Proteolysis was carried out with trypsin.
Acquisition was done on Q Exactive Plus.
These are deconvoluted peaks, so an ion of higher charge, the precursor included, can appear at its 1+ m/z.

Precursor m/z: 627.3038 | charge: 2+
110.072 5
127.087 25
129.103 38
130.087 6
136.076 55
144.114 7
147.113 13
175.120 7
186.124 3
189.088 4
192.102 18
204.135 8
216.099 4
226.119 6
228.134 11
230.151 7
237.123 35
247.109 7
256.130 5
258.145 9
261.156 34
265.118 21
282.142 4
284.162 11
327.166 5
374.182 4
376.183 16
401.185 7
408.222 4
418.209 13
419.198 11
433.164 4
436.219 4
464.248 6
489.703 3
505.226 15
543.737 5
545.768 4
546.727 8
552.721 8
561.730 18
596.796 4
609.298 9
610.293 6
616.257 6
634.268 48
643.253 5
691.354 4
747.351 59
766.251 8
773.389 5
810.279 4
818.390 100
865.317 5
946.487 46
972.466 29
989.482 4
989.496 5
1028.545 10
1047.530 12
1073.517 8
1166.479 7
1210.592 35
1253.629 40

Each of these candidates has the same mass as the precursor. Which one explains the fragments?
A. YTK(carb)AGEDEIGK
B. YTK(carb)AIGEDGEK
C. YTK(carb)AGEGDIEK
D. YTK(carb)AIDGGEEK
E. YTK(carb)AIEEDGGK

It is E, YTK(carb)AIEEDGGK.

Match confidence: strong
Explained peaks:
y(1) 147.11
y(2) 204.14
y(3) 261.16
y(4) 376.18
y(5) 505.23
y(6) 634.27
y(7) 747.35
y(7)++ 374.18
y(8) 818.39
y(9) 989.50
y(10)++ 545.77
b(2) 265.12
b(3) 436.22
y(1)-H2O 129.10
y(1)-NH3 130.09
y(2)-H2O 186.12
y(6)-H2O 616.26
y(8)-NH3++ 401.19
y(9)-NH3 972.47
y(10)-NH3 1073.52
b(2)-H2O 247.11
b(3)-H2O 418.21
a(2) 237.12
a(3) 408.22
immonium Y 136.08